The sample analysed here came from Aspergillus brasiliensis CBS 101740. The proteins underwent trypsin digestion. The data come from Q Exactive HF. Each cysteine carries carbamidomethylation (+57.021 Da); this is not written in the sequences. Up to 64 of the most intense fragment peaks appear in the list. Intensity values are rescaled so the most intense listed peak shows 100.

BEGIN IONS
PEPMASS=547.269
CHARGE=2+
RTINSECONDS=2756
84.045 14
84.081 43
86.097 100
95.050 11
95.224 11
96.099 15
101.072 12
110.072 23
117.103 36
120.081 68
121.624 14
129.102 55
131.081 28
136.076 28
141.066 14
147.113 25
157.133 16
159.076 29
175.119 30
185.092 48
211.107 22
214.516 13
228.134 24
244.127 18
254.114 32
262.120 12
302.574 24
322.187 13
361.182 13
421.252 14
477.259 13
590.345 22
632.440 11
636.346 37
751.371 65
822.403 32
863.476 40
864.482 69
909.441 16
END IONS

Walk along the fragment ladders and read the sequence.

Converting the precursor at m/z 547.269 (2+) to neutral mass gives 1092.523 Da.

Stepping through the y ions from the C-terminus, beginning from water plus a proton (19.018):
y1 175.119: +156.101 = R
y2 322.187: +147.068 = F
y3 421.252: +99.065 = V
y5 636.346: +215.094 = a gap, perhaps N + T, or Q + S
y6 751.371: +115.025 = D
y7 822.403: +71.032 = A
y8 909.441: +87.038 = S
The gap from the last y ion to the whole peptide (MH+) is 184.09, which corresponds to a gap, perhaps P + S

What the steps support is [184.09 Da]SAD[215.094 Da]VFR; they leave the rest open.

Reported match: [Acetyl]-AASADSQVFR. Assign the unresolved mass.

[Acetyl]-AA accounts for the 184.09 gap (calc. 184.085).
SQ accounts for the 215.094 gap (calc. 215.091).
The peptide's calculated mass is 1092.520 Da.

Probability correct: 99%
Peak annotations:
y1	175.119
y2	322.187
y3	421.252
y5	636.346
y6	751.371
y7	822.403
y8	909.441
b2	185.092
b3-H2O	254.114
a3	244.127
Imm-Q-NH3	84.045
Imm-Q	101.072
Imm-F	120.081